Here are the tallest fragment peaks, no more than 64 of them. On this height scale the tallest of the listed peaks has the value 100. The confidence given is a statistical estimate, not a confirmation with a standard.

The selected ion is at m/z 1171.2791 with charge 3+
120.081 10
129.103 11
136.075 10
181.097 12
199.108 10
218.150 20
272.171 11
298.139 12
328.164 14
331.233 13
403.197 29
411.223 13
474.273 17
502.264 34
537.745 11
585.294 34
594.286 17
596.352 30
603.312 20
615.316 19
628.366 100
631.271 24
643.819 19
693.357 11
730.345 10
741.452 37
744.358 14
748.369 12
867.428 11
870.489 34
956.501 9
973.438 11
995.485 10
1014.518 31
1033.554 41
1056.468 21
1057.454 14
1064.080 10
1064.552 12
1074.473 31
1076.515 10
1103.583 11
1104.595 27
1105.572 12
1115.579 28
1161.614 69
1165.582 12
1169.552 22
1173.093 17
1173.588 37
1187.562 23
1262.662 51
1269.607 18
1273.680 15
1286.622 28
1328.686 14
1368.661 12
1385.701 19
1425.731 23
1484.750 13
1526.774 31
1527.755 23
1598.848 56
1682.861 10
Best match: MLEQIDENTIVVVPTFGVTYTGAYELPAEIAK 90%
Modified residues: none
Elemental formula: C160H251N35O51S
Calculated mass: 3510.7844 Da
Error: +8.8 ppm
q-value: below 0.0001
Source protein: Glutamate decarboxylase (Amuc_0372, B2UN99)
Taxon: Akkermansia muciniphila
Residues the ladder does not order: M1-I5, E7-N8, P14-T15, F16-V18, P27-E29, A31-K32
Fragment assignments: 120.081 = imm. F, 129.103 = y1-H2O, 136.075 = imm. Y, 181.097 = internal-PT-H2O, 199.108 = internal-PT, 218.150 = y2, 298.139 = internal-PAE, 331.233 = y3, 403.197 = internal-PTFG, 411.223 = internal-ELPA, 502.264 = internal-PTFGV, 603.312 = internal-PTFGVT, 615.316 = b5, 628.366 = y6, 730.345 = b6, 741.452 = y7, 870.489 = y8, 973.438 = b8, 1014.518 = y19++, 1033.554 = y9, 1056.468 = b9-H2O, 1057.454 = b9-NH3, 1074.473 = b9, 1104.595 = y10, 1161.614 = y11, 1165.582 = parent-NH3+++, 1169.552 = b10-H2O, 1187.562 = b10, 1262.662 = y12, 1269.607 = b11-NH3, 1286.622 = b11, 1368.661 = b12-NH3, 1385.701 = b12, 1425.731 = y13, 1484.750 = b13, 1526.774 = y14, 1682.861 = b15
Probably mixed in: EAIGEMLPEVVAFSSSVPLNPR/2 at m/z 1171.61, with 272.171 = y2, 596.352 = y5, 631.271 = b6, 744.358 = b7, 1103.583 = y10, 1598.848 = y15

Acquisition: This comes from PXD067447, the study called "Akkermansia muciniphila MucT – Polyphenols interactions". Material from Akkermansia muciniphila ATCC BAA-835 was analysed. Conditions of this sample: strain: MucT (ATCC BAA-835); material: cells; medium: basal medium; treatment: vehicle control; time: 21 h. Enzyme used for proteolysis: trypsin. Fragmentation by HCD; spectra measured on Orbitrap Exploris 480.